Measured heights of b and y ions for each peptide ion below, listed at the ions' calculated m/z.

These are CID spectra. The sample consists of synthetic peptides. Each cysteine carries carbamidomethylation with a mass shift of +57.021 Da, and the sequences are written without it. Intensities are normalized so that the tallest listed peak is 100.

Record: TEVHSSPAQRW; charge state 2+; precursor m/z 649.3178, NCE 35
205.097 (1)(y1) 231.098 (9)(b2) 321.148 (1)(b6++)
329.177 (1)(y5++) 330.166 (2)(b3) 361.198 (5)(y2)
372.693 (1)(y6++) 405.193 (43)(b8++) 416.209 (1)(y7++)
467.225 (35)(b4) 469.222 (1)(b9++) 484.738 (74)(y8++)
489.257 (4)(y3) 534.273 (56)(y9++) 547.273 (22)(b10++)
554.257 (22)(b5) 560.294 (3)(y4) 598.794 (3)(y10++)
657.347 (49)(y5) 738.342 (1)(b7) 744.379 (54)(y6)
809.379 (3)(b8) 831.411 (100)(y7) 937.437 (4)(b9)
968.470 (21)(y8) 1067.538 (5)(y9) 1093.538 (1)(b10)

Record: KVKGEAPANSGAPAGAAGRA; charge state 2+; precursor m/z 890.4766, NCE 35
303.178 (2)(y3) 356.266 (4)(b3) 374.215 (3)(y4)
413.287 (1)(b4) 443.230 (1)(y11++) 445.252 (1)(y5)
500.252 (1)(y12++) 502.273 (4)(y6) 520.280 (1)(b11++)
535.771 (1)(y13++) 542.330 (7)(b5) 573.310 (1)(y7)
584.297 (2)(y14++) 613.367 (27)(b6) 619.815 (1)(y15++)
668.354 (1)(b15++) 670.363 (34)(y8) 684.337 (1)(y16++)
703.873 (1)(b16++) 710.420 (1)(b7) 712.847 (1)(y17++)
739.392 (1)(b17++) 741.400 (7)(y9) 767.902 (2)(b18++)
776.895 (69)(y18++) 781.457 (5)(b8) 798.422 (11)(y10)
826.429 (24)(y19++) 845.953 (13)(b19++) 885.454 (4)(y11)
895.500 (1)(b9) 982.532 (6)(b10) 999.497 (9)(y12)
1039.553 (3)(b11) 1070.534 (4)(y13) 1110.590 (19)(b12)
1167.587 (100)(y14) 1207.643 (1)(b13) 1238.624 (31)(y15)
1278.680 (3)(b14) 1335.702 (1)(b15) 1367.666 (6)(y16)
1406.739 (3)(b16) 1424.688 (27)(y17) 1477.776 (2)(b17)
1534.797 (1)(b18) 1552.783 (2)(y18) 1651.851 (1)(y19)

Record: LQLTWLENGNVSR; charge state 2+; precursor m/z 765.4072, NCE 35
242.150 (16)(b2) 262.151 (21)(y2) 355.234 (14)(b3)
361.219 (7)(y3) 388.188 (1)(y7++) 456.282 (14)(b4)
475.262 (10)(y4) 532.284 (30)(y5) 537.770 (4)(y9++)
588.294 (3)(y10++) 642.361 (24)(b5) 644.836 (22)(y11++)
646.327 (51)(y6) 708.865 (18)(y12++) 755.445 (31)(b6)
775.369 (88)(y7) 884.488 (21)(b7) 888.453 (100)(y8)
998.531 (11)(b8) 1055.552 (11)(b9) 1074.533 (71)(y9)
1169.595 (5)(b10) 1175.580 (55)(y10) 1268.663 (27)(b11)
1288.664 (60)(y11) 1355.695 (8)(b12)

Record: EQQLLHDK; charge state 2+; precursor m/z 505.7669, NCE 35
147.113 (8)(y1) 258.108 (34)(b2) 262.140 (100)(y2)
313.187 (7)(y5++) 375.201 (8)(b6++) 377.216 (35)(y6++)
386.167 (10)(b3) 399.199 (67)(y3) 432.714 (47)(b7++)
441.246 (53)(y7++) 499.251 (88)(b4) 512.283 (45)(y4)
612.335 (18)(b5) 625.367 (43)(y5) 749.394 (19)(b6)
753.425 (46)(y6) 864.421 (56)(b7) 881.484 (15)(y7)

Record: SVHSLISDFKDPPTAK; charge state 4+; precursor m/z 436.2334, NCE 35
147.113 (1)(y1) 160.102 (1)(y3++) 187.108 (2)(b2)
206.103 (1)(b4++) 208.629 (1)(y4++) 218.150 (1)(y2)
257.155 (3)(y5++) 262.645 (5)(b5++) 319.187 (18)(b6++)
319.198 (18)(y3) 324.167 (3)(b3) 340.178 (2)(y9+++)
362.703 (3)(b7++) 369.189 (17)(y10+++) 372.201 (3)(b10+++)
378.716 (3)(y7++) 406.884 (10)(y11+++) 411.199 (18)(b4)
416.250 (7)(y4) 420.217 (33)(b8++) 444.578 (1)(y12+++)
452.250 (48)(y8++) 473.589 (1)(y13+++) 475.245 (1)(b13+++)
493.751 (1)(b9++) 508.928 (1)(b14+++) 509.764 (14)(y9++)
513.303 (26)(y5) 519.275 (8)(y14+++) 524.283 (16)(b5)
532.607 (35)(b15+++) 552.298 (4)(y15+++) 553.280 (100)(y10++)
557.798 (1)(b10++) 609.822 (19)(y11++) 615.312 (22)(b11++)
628.330 (4)(y6) 637.367 (14)(b6) 663.838 (3)(b12++)
666.364 (1)(y12++) 712.364 (1)(b13++) 724.399 (2)(b7)
756.425 (1)(y7) 762.888 (1)(b14++) 778.409 (1)(y14++)
839.426 (1)(b8) 903.493 (1)(y8) 986.494 (1)(b9)
1114.589 (1)(b10) 1229.616 (1)(b11)

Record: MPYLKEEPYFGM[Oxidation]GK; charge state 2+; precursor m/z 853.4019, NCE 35
351.170 (2)(y3) 392.164 (100)(b3) 408.191 (11)(y4)
408.191 (11)(y7++) 446.218 (1)(b7++) 505.248 (63)(b4)
537.234 (3)(y9++) 555.260 (16)(y5) 576.276 (2)(b9++)
601.282 (11)(y10++) 633.343 (26)(b5) 649.810 (4)(b10++)
657.824 (21)(y11++) 678.321 (2)(b11++) 718.323 (4)(y6)
739.355 (62)(y12++) 762.385 (22)(b6) 780.349 (10)(b13++)
787.882 (52)(y13++) 815.376 (100)(y7) 891.428 (65)(b7)
944.418 (32)(y8) 988.481 (3)(b8) 1073.461 (80)(y9)
1151.544 (15)(b9) 1201.556 (54)(y10) 1298.613 (22)(b10)
1314.640 (27)(y11) 1355.634 (4)(b11) 1477.703 (11)(y12)
1502.669 (5)(b12) 1559.691 (1)(b13) 1574.756 (2)(y13)

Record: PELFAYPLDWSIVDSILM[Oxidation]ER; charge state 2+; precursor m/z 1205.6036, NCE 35
451.197 (5)(y3) 487.255 (3)(b4) 558.292 (12)(b5)
564.281 (4)(y4) 677.365 (7)(y5) 721.356 (38)(b6)
740.361 (7)(y12++) 764.397 (16)(y6) 818.408 (8)(b7)
845.429 (8)(y14++) 879.424 (30)(y7) 926.961 (15)(y15++)
931.492 (12)(b8) 962.480 (16)(y16++) 978.492 (13)(y8)
1036.014 (17)(y17++) 1046.519 (27)(b9) 1091.577 (3)(y9)
1092.556 (14)(y18++) 1178.609 (32)(y10) 1232.599 (10)(b10)
1319.631 (6)(b11) 1364.688 (41)(y11) 1479.715 (16)(y12)
1531.783 (9)(b13) 1592.799 (4)(y13) 1646.810 (12)(b14)
1689.852 (100)(y14) 1733.842 (1)(b15) 1846.926 (3)(b16)
1852.915 (22)(y15) 1923.952 (2)(y16) 1960.010 (3)(b17)